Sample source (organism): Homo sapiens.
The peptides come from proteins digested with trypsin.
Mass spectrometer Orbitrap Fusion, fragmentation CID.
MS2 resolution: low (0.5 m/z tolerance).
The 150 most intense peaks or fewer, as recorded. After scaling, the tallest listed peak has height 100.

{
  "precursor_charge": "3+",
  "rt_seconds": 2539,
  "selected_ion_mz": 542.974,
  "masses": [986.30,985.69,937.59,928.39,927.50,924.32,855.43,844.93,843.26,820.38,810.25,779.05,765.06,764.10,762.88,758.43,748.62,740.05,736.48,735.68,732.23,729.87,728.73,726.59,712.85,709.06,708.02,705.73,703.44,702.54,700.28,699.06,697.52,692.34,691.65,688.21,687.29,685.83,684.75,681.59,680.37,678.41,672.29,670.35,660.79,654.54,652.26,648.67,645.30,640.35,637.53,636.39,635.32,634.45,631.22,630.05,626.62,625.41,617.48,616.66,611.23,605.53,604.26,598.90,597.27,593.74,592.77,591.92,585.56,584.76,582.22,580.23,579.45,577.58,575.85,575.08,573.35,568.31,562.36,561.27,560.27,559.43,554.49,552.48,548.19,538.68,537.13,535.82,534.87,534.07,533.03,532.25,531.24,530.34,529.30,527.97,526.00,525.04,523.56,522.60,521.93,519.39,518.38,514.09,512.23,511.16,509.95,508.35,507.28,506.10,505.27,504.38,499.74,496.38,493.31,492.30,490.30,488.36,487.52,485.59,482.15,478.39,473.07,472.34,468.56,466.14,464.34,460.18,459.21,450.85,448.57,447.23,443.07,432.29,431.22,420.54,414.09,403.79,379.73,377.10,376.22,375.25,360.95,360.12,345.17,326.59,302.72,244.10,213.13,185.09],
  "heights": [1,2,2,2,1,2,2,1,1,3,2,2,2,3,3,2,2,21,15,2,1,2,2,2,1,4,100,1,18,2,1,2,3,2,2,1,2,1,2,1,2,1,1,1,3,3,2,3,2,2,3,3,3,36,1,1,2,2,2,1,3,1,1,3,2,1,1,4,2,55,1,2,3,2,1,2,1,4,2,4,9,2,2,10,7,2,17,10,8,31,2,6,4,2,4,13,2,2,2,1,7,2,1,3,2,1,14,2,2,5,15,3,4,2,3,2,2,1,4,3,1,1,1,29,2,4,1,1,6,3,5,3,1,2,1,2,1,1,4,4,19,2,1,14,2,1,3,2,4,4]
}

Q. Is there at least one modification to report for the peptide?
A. Yes, the peptide has oxidation on M3 and a TMT 6/10/11-plex tag on K13.

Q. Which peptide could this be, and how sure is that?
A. VIM[+15.9949]VTGDHPITAK[+229.1629] (confident, 99%)

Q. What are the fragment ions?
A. {"708.02": "y11++", "584.76": "y9++", "634.45": "y10++", "534.07": "y8++", "472.34": "y11+++", "376.22": "y1", "537.13": "p-H2O+++", "360.12": "b3", "509.95": "y12+++", "560.27": "b5", "459.21": "b4", "377.10": "y1 isotope", "213.13": "b2", "185.09": "a2", "561.27": "b5 isotope", "447.23": "y2", "360.95": "b3 isotope", "460.18": "b4 isotope"}

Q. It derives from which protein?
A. Sodium/potassium-transporting ATPase subunit alpha-1 (ATP1A1, P05023), residues 613 to 625; number of other genes with the same peptide: 5.